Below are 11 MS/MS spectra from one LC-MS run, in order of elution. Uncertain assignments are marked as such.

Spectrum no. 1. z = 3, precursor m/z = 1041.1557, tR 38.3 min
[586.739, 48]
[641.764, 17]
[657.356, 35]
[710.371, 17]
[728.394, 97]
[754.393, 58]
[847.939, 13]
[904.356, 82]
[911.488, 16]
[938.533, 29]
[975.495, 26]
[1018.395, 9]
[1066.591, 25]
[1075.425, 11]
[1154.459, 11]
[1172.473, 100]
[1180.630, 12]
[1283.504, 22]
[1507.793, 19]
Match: [+229.1629]-GNQGAAPIQNQQAWQQPGNPY[+79.9663]SSSQR - 90%
Fragment assignments: y10++ 586.739; y11-H2O++ 641.764; b5 657.356; b6-H2O 710.371; b6 728.394; y7 904.356; b8 938.533; y8 1018.395; b9 1066.591; y9 1075.425; y10-H2O 1154.459; y10 1172.473; b10 1180.630; y11-NH3 1283.504; b13 1507.793

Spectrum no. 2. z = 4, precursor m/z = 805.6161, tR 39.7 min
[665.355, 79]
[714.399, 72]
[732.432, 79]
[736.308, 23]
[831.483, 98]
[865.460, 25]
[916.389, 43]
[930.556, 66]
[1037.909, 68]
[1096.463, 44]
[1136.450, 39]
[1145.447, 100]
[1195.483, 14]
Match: [+229.1629]-QSSVTVVSQY[+79.9663]DNLEDY[+79.9663]HSLPQHQR - 90%
Fragment assignments: y5 665.355; b5-H2O 714.399; y11-H2O++ 736.308; b6 831.483; y7 865.460; y14++ 916.389; b7 930.556; y15++ 1037.909; y17-H2O++ 1136.450; y17++ 1145.447

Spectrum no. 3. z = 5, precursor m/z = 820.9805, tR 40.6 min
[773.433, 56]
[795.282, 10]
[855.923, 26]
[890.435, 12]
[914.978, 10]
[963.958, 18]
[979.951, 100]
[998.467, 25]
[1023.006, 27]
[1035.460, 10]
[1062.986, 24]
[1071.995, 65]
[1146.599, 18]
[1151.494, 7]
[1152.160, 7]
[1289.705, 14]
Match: [+229.1629]-LATEEPPPRS[+79.9663]PPESESEPY[+79.9663]TFSHPNNGDVSSK[+229.1629] - 55%
Fragment assignments: b5 773.433; b13++ 855.923; b14-H2O++ 890.435; b15-H3PO4++ 914.978; b15++ 963.958; y15++ 979.951; b16-H2O++ 998.467; b17-H3PO4++ 1023.006; y16-H2O++ 1035.460; b17-H2O++ 1062.986; b17++ 1071.995; y9 1146.599; b28+++ 1151.494; b10-H3PO4 1289.705

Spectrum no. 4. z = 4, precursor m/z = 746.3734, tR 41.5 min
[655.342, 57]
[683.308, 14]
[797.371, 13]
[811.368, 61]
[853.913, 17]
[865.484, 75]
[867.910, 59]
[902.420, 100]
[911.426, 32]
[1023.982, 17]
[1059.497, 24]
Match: [+229.1629]-MK[+229.1629]DC[+57.0215]EY[+79.9663]QQISPGAAPLPASPGAR - 90%
Fragment assignments: b6++ 683.308; b8++ 811.368; b9++ 867.910; b10-H2O++ 902.420; b10++ 911.426; b13++ 1023.982; b14++ 1059.497

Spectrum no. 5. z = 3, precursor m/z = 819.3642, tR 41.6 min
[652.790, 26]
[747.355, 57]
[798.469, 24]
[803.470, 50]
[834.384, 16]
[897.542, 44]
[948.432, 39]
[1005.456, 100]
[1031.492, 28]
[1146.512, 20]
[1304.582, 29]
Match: [+229.1629]-LQSSSASY[+79.9663]GGGFGGGSC[+57.0215]QLGGGR - 40% or [+229.1629]-LQSSS[+79.9663]ASYGGGFGGGSC[+57.0215]QLGGGR - 5% or [+229.1629]-LQS[+79.9663]SSASYGGGFGGGSC[+57.0215]QLGGGR - 5%
Fragment assignments for the leading candidate: y7 747.355; y8 834.384; y10 948.432; y11 1005.456; b11 1304.582

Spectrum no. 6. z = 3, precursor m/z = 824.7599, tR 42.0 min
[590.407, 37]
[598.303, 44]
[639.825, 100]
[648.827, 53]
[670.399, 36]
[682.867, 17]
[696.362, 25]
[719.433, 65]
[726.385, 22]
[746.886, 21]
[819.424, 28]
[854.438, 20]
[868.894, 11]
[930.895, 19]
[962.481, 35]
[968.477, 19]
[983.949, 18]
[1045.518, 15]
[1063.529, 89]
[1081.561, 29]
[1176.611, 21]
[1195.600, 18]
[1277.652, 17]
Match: [+229.1629]-HSSGQQNLNTITY[+79.9663]ETLK[+229.1629] - 99%
Fragment assignments: y3 590.407; b10-H2O++ 639.825; b10++ 648.827; y9++ 696.362; b12-H2O++ 746.886; b6 854.438; b13-NH3++ 868.894; y5 962.481; b7 968.477; b15-NH3++ 983.949; y6-H2O 1045.518; y6 1063.529; b8 1081.561; y7 1176.611; b9 1195.600; y8 1277.652

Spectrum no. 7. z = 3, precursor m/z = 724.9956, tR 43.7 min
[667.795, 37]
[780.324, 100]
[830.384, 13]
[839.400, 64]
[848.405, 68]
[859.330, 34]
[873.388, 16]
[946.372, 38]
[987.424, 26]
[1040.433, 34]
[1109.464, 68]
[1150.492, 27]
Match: [+229.1629]-NYMSNPSYNY[+79.9663]EIVNR - 90%
Fragment assignments: y10++ 667.795; b5 839.400; y6 873.388; y7 987.424; y8 1150.492

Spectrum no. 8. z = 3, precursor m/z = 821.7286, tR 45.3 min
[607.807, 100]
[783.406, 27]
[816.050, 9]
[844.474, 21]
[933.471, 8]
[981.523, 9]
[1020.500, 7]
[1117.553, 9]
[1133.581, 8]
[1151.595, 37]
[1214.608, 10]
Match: [+229.1629]-LSLEGDHST[+79.9663]PPSAY[+79.9663]GSVK[+229.1629] - 65% or [+229.1629]-LSLEGDHS[+79.9663]TPPSAY[+79.9663]GSVK[+229.1629] - 25%
Fragment assignments for the leading candidate: y9++ 607.807; p-NH3+++ 816.050; y6 933.471; b7 981.523; y7 1020.500; y8 1117.553; b9-H3PO4 1151.595; y9 1214.608

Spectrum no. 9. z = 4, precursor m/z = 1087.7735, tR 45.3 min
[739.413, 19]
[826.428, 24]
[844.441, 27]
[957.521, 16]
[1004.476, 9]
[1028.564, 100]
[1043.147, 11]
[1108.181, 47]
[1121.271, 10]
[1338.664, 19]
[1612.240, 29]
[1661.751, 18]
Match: [+229.1629]-TGPSGQSLAPPPPPY[+79.9663]RQPPGVPNGPSS[+79.9663]PTNESAPELPQR - 40% or [+229.1629]-TGPSGQSLAPPPPPYRQPPGVPNGPS[+79.9663]S[+79.9663]PTNESAPELPQR - 10% or [+229.1629]-TGPSGQSLAPPPPPY[+79.9663]RQPPGVPNGPS[+79.9663]SPTNESAPELPQR - 10%
Fragment assignments for the leading candidate: y6 739.413; b7-H2O 826.428; b7 844.441; b8 957.521; b9 1028.564; y12 1338.664; y29++ 1612.240

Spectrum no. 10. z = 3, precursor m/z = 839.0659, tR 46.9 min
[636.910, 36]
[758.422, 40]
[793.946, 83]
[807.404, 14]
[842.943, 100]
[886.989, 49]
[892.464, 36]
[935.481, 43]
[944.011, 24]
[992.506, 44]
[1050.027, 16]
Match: [+42.0106]-GDMANNSVAY[+79.9663]SGVK[+229.1629]NS[+79.9663]LK[+229.1629] - 65% or [+42.0106]-GDMANNSVAY[+79.9663]S[+79.9663]GVK[+229.1629]NSLK[+229.1629] - 15% or [+42.0106]-GDMANNSVAYS[+79.9663]GVK[+229.1629]NS[+79.9663]LK[+229.1629] - 10%
Fragment assignments for the leading candidate: y8-H3PO4++ 636.910; y9-H3PO4++ 758.422; y10-H3PO4++ 793.946; y9++ 807.404; y10++ 842.943; y12-H3PO4++ 886.989; y11++ 892.464; y13-H3PO4++ 944.011; y14++ 1050.027

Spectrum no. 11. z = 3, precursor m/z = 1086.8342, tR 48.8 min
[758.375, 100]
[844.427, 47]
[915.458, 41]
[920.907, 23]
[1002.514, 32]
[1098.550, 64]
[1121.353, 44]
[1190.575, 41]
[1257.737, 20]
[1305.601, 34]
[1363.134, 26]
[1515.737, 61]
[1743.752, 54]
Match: [+229.1629]-IAPC[+57.0215]PSQDSLY[+79.9663]SDPLDSTSAQAGEGVQR - 85%
Fragment assignments: y15++ 758.375; y8 844.427; y9 915.458; b8 1098.550; y12 1190.575; y13 1305.601; y15 1515.737; b13 1743.752

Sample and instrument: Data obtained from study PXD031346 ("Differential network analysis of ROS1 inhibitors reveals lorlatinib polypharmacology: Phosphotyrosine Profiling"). Sampled organism(s): Homo sapiens. The study compares four ROS1 tyrosine kinase inhibitors in a ROS1-fusion-positive lung cancer cell line to explain why lorlatinib is more potent in cells. Cells were treated for 3 h with 100 nM of each inhibitor or DMSO, and phosphotyrosine peptides from all conditions were multiplexed with TMT 11-plex labels for quantitative phosphoproteomics and differential network analysis. Sample details: strain: CUTO28; material: cells; health: ROS1-fusion-positive lung cancer; extract: phosphotyrosine peptides (immunoaffinity and IMAC enrichment); multiplexed conditions: four ROS1 inhibitors (including lorlatinib) and vehicle (DMSO), plus DMSO calibrator channel. The peptides come from proteins digested with trypsin. Instrument of acquisition: Q Exactive.